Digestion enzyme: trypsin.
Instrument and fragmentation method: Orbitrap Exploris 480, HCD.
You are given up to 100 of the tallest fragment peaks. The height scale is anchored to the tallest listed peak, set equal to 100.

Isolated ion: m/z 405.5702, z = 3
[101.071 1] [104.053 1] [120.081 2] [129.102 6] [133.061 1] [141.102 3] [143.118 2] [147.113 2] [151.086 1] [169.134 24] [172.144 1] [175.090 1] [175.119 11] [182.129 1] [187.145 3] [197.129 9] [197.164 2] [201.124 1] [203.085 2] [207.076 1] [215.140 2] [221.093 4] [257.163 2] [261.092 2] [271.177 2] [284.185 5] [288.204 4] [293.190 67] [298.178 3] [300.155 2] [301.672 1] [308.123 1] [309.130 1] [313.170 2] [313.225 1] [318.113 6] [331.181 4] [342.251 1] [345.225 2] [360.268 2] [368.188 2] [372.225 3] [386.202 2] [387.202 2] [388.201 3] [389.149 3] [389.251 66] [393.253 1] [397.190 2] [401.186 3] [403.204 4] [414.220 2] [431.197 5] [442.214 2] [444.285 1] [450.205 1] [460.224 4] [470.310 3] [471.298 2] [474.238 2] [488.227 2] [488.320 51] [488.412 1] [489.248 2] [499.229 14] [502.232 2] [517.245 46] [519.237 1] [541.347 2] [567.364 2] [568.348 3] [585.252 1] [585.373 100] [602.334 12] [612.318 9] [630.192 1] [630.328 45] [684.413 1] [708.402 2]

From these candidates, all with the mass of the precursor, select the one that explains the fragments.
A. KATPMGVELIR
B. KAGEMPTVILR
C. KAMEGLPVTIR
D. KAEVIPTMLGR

Best fit: C

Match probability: 0.99
Annotation:
m/z 104.05: immonium M
m/z 169.13: internal PV-CO
m/z 172.14: a2
m/z 175.09: internal AM-CO
m/z 175.12: y1
m/z 182.13: b2-H2O
m/z 187.15: internal TI-CO
m/z 197.13: internal PV
m/z 201.12: internal VT
m/z 203.09: internal AM
m/z 215.14: internal TI
m/z 261.09: internal ME
m/z 271.18: y2-NH3
m/z 284.19: y5-H2O 2+
m/z 288.20: y2
m/z 293.19: y5 2+
m/z 298.18: internal PVT
m/z 300.16: internal EGL
m/z 313.17: b3-H2O
m/z 318.11: internal MEG
m/z 331.18: b3
m/z 372.23: y3-NH3
m/z 389.15: internal AMEG
m/z 389.25: y3
m/z 431.20: internal MEGL
m/z 442.21: b4-H2O
m/z 460.22: b4
m/z 470.31: y4-H2O
m/z 471.30: y4-NH3
m/z 488.32: y4
m/z 489.25: a5
m/z 499.23: b5-H2O
m/z 517.25: b5
m/z 567.36: y5-H2O
m/z 568.35: y5-NH3
m/z 585.37: y5
m/z 602.33: a6
m/z 612.32: b6-H2O
m/z 630.33: b6